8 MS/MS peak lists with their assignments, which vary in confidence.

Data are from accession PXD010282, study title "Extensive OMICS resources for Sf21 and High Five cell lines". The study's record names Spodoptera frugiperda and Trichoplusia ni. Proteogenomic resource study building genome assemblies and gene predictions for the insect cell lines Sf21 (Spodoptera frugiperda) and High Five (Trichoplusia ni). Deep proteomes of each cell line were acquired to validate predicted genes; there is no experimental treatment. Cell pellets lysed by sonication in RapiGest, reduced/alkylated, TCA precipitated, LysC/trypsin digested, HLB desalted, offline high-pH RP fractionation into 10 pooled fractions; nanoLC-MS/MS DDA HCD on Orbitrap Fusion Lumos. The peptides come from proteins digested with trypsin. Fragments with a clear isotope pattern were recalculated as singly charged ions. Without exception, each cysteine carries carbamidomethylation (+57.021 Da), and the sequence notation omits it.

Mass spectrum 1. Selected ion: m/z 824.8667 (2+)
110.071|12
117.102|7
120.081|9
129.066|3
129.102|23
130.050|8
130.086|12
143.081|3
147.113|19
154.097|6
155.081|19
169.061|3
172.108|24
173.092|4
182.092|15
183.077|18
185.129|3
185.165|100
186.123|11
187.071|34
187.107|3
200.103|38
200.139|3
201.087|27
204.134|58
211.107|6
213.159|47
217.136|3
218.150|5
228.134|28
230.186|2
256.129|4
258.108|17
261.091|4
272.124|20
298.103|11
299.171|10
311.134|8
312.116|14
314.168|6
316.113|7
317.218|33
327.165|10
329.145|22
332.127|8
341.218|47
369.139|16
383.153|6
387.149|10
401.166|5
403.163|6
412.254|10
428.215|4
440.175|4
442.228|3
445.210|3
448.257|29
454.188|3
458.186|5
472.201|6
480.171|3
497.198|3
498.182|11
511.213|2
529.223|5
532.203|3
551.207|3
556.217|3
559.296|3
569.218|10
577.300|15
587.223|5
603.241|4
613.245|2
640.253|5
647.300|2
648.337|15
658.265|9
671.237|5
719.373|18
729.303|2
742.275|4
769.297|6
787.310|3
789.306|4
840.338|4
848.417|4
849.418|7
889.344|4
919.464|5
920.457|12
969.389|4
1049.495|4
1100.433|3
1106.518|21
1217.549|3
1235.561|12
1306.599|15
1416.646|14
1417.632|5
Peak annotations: 147.11 is y1; 218.15 is y2; 647.30 is y6; 556.22 is b4; 671.24 is b5; 742.28 is b6; 889.34 is b7; 129.10 is y1-18; 130.09 is y1-17; 200.14 is y2-18; 129.07 is a1; 110.07 is immonium H; 120.08 is immonium F
Possible peptides: {"[Formyl]-QFDHDAFLGEDQAK": 0.40, "anything else": 0.60}

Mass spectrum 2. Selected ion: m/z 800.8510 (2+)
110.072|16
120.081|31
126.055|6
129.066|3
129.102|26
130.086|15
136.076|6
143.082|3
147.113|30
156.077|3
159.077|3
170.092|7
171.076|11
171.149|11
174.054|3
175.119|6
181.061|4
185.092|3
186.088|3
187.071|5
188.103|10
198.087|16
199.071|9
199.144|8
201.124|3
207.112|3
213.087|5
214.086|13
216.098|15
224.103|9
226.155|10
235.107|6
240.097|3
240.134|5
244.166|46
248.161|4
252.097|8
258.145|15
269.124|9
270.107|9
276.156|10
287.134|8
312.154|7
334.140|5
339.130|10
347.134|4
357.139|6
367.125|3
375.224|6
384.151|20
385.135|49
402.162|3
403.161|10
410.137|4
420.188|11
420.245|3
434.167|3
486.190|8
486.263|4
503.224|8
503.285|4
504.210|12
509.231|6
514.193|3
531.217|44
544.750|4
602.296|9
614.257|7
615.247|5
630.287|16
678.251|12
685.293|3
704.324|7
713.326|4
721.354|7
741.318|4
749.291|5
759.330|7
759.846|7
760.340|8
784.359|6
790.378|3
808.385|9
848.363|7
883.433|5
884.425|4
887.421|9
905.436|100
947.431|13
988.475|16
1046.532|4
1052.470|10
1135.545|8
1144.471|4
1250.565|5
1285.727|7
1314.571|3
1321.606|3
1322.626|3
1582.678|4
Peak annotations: 147.11 is y1; 276.16 is y2; 375.22 is y3; 503.29 is y4; 721.35 is y5; 808.39 is y6; 905.44 is y7; 1052.47 is y8; 1314.57 is y10; 216.10 is b2; 287.13 is b3; 402.16 is b4; 129.10 is y1-18; 130.09 is y1-17; 258.15 is y2-18; 704.32 is y5-17; 790.38 is y6-18; 887.42 is y7-18; 988.48 is y8-64; 1135.55 is y9-64; 1250.57 is y10-64; 1321.61 is y11-64; 198.09 is b2-18; 199.07 is b2-17; 269.12 is b3-18; 270.11 is b3-17; 384.15 is b4-18; 385.14 is b4-17; 531.22 is b5-18; 678.25 is b6-18; 188.10 is a2; 159.08 is int SA; 185.09 is int PS; 187.07 is int AD; 334.14 is int ADF; 347.13 is int W[Dioxidation]Q; 403.16 is int PSW[Dioxidation]; 410.14 is int DFM[Oxidation]; 434.17 is int SW[Dioxidation]Q; 630.29 is int PSW[Dioxidation]QV; 759.33 is int PSW[Dioxidation]QVE; 120.08 is immonium F
Possible peptides: {"QSADFM[Oxidation]PSW[Dioxidation]QVEK": 0.90}
Matched intensity: 59%
Backbone bonds with an ion: 11 of 12

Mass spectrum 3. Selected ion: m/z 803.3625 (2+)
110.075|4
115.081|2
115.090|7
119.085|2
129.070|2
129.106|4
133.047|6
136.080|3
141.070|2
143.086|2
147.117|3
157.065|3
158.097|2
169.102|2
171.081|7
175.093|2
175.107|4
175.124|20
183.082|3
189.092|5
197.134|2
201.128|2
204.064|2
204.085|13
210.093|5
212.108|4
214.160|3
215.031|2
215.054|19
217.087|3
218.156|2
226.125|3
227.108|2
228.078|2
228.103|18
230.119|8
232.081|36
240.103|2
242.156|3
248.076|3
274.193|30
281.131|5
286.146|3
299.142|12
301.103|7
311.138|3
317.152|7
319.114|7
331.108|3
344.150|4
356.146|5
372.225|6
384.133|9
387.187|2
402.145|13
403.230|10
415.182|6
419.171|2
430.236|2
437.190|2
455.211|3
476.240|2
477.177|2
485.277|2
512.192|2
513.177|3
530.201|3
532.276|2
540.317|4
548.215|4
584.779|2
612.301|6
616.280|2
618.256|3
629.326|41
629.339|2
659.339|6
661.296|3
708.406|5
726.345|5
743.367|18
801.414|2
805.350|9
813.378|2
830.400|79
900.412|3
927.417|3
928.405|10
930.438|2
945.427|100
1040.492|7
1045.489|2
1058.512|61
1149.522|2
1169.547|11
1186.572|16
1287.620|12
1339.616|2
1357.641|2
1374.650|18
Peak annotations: 403.23 is y3; 532.28 is y4; 629.33 is y5; 743.37 is y6; 830.40 is y7; 945.43 is y8; 1058.51 is y9; 1186.57 is y10; 1287.62 is y11; 1374.65 is y12; 548.22 is b5; 661.30 is b6; 612.30 is y5-17; 726.35 is y6-17; 813.38 is y7-17; 927.42 is y8-18; 928.41 is y8-17; 1169.55 is y10-17; 584.78 is y10-18(2+); 402.15 is b4-18; 530.20 is b5-18; 356.15 is int PEE; 455.21 is int PEEV; 477.18 is int CSTQ
Possible peptides: {"ACSTQLN[Deamidated]SNPEEVR": 0.99}
Matched intensity: 52%
Backbone bonds with an ion: 10 of 13

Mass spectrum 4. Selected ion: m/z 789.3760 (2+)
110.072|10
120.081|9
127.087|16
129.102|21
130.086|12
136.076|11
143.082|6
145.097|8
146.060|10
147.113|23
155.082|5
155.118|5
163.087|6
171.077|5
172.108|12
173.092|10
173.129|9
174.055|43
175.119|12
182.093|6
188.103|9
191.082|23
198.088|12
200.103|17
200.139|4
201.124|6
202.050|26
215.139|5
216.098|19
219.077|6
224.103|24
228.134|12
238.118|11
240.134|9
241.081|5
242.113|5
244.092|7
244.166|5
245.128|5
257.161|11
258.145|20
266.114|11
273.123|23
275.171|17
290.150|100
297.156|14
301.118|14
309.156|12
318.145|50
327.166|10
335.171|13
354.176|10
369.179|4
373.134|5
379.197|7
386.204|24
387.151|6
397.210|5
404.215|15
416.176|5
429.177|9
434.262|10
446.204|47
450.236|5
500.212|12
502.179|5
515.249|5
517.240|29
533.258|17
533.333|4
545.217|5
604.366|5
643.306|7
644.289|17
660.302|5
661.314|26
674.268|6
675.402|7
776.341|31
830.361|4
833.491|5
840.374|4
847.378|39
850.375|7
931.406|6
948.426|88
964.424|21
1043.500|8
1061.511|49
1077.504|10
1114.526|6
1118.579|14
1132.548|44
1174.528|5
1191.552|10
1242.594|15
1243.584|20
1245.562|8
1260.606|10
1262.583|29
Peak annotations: 147.11 is y1; 275.17 is y2; 404.22 is y3; 533.26 is y4; 661.31 is y5; 776.34 is y6; 847.38 is y7; 948.43 is y8; 1061.51 is y9; 1132.55 is y10; 1260.61 is y11; 318.15 is b2; 446.20 is b3; 517.24 is b4; 1174.53 is b10; 129.10 is y1-18; 130.09 is y1-17; 257.16 is y2-18; 258.15 is y2-17; 386.20 is y3-18; 515.25 is y4-18; 643.31 is y5-18; 644.29 is y5-17; 931.41 is y8-17; 1043.50 is y9-18; 1242.59 is y11-18; 1243.58 is y11-17; 429.18 is b3-17; 500.21 is b4-17; 191.08 is a1; 290.15 is a2; 145.10 is int TA-28; 155.08 is int TA-18; 172.11 is int QA-28; 173.09 is int TA; 200.10 is int QA; 200.14 is int VQ-28; 215.14 is int LT; 216.10 is int DQ-28; 228.13 is int VQ; 244.09 is int DQ; 373.13 is int DQE; 387.15 is int QEE; 416.18 is int TADQ; 502.18 is int DQEE
Possible peptides: {"W[Dioxidation]VQALTADQEEQK": 0.90}
Matched intensity: 62%
Backbone bonds with an ion: 11 of 12

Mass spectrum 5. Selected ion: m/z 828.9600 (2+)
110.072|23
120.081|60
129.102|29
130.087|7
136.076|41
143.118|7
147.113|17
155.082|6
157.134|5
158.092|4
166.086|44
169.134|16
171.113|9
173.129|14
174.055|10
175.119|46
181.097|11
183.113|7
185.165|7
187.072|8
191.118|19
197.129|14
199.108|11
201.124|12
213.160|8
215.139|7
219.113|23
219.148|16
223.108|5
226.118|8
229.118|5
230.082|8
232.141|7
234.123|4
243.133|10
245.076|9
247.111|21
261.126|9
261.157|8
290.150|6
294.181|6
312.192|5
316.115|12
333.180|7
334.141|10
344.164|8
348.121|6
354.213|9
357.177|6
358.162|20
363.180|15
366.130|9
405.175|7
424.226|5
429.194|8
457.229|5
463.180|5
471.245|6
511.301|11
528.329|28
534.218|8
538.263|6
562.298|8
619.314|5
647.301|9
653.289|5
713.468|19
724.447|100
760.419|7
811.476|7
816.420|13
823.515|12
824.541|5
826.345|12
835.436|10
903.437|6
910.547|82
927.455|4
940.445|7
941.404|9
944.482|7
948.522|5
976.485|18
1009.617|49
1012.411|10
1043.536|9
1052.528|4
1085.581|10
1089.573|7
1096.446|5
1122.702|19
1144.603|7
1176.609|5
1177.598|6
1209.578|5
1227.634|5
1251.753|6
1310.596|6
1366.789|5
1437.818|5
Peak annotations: 175.12 is y1; 528.33 is y4; 724.45 is y6; 823.52 is y7; 910.55 is y8; 1009.62 is y9; 1122.70 is y10; 1251.75 is y11; 1437.82 is y13; 219.11 is b2; 290.15 is b3; 405.18 is b4; 534.22 is b5; 647.30 is b6; 158.09 is y1-17; 511.30 is y4-17; 191.12 is a2; 294.18 is int PVP; 316.12 is int ADE; 334.14 is int FAD; 354.21 is int PQK; 358.16 is int DEL; 457.23 is int DELV; 463.18 is int FADE; 120.08 is immonium F
Possible peptides: {"AFADELVSVPVPQKR via the M+1 peak": 0.99}
Matched intensity: 43%
Backbone bonds with an ion: 10 of 14

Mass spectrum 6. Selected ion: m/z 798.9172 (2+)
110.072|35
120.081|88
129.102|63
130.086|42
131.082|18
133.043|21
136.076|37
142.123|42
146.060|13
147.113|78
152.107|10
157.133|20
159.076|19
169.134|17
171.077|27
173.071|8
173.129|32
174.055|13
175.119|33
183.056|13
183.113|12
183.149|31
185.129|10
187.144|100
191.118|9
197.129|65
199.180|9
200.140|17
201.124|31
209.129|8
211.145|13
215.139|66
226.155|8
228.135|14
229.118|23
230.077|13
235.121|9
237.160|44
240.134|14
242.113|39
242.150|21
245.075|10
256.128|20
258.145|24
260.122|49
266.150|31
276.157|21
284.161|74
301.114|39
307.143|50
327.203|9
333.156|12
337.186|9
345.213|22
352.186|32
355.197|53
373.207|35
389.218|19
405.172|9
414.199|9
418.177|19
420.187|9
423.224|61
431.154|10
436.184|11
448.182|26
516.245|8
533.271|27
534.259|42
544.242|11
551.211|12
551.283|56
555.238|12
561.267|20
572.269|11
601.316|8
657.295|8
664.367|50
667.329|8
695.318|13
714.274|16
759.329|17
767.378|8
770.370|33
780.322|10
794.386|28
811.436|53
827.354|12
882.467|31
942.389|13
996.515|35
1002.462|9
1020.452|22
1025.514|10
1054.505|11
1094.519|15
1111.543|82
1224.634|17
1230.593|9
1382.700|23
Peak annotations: 147.11 is y1; 276.16 is y2; 423.22 is y3; 551.28 is y4; 664.37 is y5; 811.44 is y6; 882.47 is y7; 996.52 is y8; 1111.54 is y9; 1224.63 is y10; 1382.70 is y12; 215.14 is b2; 373.21 is b4; 601.32 is b6; 129.10 is y1-18; 130.09 is y1-17; 258.15 is y2-18; 533.27 is y4-18; 534.26 is y4-17; 1094.52 is y9-17; 197.13 is b2-18; 284.16 is b3-18; 355.20 is b4-18; 187.14 is a2; 345.21 is a4; 131.08 is int SA-28; 157.13 is int AI-28; 159.08 is int SA; 185.13 is int AI; 201.12 is int ID-28; 229.12 is int ID; 230.08 is int DN; 242.11 is int TSA-18; 242.15 is int IQ; 260.12 is int TSA; 301.11 is int DNA; 333.16 is int NAF; 389.22 is int FIQ; 414.20 is int AIDN; 448.18 is int DNAF; 120.08 is immonium F
Possible peptides: {"ITSAIDNAFIQFEK": 0.99}
Matched intensity: 61%
Backbone bonds with an ion: 11 of 13

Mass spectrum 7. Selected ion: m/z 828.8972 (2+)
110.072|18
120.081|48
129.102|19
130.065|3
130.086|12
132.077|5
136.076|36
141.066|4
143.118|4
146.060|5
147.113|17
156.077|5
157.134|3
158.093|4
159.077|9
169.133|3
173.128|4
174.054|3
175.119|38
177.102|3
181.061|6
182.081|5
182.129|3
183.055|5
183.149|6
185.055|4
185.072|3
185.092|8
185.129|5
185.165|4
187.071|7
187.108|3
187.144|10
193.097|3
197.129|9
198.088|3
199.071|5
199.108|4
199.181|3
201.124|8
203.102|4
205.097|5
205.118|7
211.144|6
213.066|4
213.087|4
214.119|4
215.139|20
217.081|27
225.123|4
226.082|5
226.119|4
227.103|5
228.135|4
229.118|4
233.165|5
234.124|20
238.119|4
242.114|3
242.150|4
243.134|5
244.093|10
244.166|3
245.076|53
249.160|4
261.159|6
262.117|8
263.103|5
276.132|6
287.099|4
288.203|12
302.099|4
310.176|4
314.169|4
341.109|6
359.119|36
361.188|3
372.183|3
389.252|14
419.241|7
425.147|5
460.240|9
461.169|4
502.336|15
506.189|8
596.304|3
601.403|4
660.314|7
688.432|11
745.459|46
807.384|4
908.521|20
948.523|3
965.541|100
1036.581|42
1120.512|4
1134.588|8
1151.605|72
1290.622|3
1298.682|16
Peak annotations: 175.12 is y1; 288.20 is y2; 389.25 is y3; 502.34 is y4; 601.40 is y5; 688.43 is y6; 745.46 is y7; 908.52 is y8; 965.54 is y9; 1036.58 is y10; 1151.61 is y11; 1298.68 is y12; 245.08 is b2; 359.12 is b3; 506.19 is b4; 158.09 is y1-17; 948.52 is y9-17; 1134.59 is y11-17; 341.11 is b3-18; 217.08 is a2; 159.08 is int N[Deamidated]A-28; 187.07 is int N[Deamidated]A; 187.11 is int SV; 187.14 is int LT-28; 197.13 is int LT-18; 215.14 is int LT; 226.08 is int EN-18; 234.12 is int NF-28; 244.09 is int EN; 262.12 is int NF; 263.10 is int FN[Deamidated]; 120.08 is immonium F; 136.08 is immonium Y
Possible peptides: {"DENFN[Deamidated]AGYGSVLTLR": 0.90}
Matched intensity: 68%
Backbone bonds with an ion: 13 of 14

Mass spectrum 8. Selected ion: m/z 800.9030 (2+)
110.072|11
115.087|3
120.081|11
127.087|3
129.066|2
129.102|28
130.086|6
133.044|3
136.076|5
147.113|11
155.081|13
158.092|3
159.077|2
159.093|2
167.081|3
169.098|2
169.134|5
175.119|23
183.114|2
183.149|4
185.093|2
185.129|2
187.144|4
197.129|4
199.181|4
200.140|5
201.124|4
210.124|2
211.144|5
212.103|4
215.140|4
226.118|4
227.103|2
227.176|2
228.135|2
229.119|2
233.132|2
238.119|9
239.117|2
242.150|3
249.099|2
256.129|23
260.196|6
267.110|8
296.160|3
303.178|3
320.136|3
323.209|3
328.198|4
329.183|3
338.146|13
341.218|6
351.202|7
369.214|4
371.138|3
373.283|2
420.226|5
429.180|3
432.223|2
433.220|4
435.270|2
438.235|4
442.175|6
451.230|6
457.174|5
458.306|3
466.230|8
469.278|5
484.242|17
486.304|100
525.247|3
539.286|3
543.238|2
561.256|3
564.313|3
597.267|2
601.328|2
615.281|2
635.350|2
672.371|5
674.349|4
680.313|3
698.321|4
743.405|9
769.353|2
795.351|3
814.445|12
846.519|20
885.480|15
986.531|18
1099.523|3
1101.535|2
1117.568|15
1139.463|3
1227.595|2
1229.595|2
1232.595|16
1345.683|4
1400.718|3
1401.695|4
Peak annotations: 175.12 is y1; 486.30 is y4; 601.33 is y5; 672.37 is y6; 743.41 is y7; 814.45 is y8; 885.48 is y9; 986.53 is y10; 1117.57 is y11; 1232.60 is y12; 1345.68 is y13; 155.08 is b2; 256.13 is b3; 369.21 is b4; 484.24 is b5; 615.28 is b6; 158.09 is y1-17; 469.28 is y4-17; 238.12 is b3-18; 351.20 is b4-18; 466.23 is b5-18; 597.27 is b6-18; 698.32 is b7-18; 769.35 is b8-18; 127.09 is a2; 228.14 is a3; 341.22 is a4; 159.08 is int GT; 183.15 is int PL-28; 187.14 is int TL-28; 197.13 is int TL-18; 201.12 is int LD-28; 211.14 is int PL; 215.14 is int TL; 229.12 is int LD
Possible peptides: {"PGTLDMTAAAADPLTR": 0.99}
Matched intensity: 56%
Backbone bonds with an ion: 12 of 15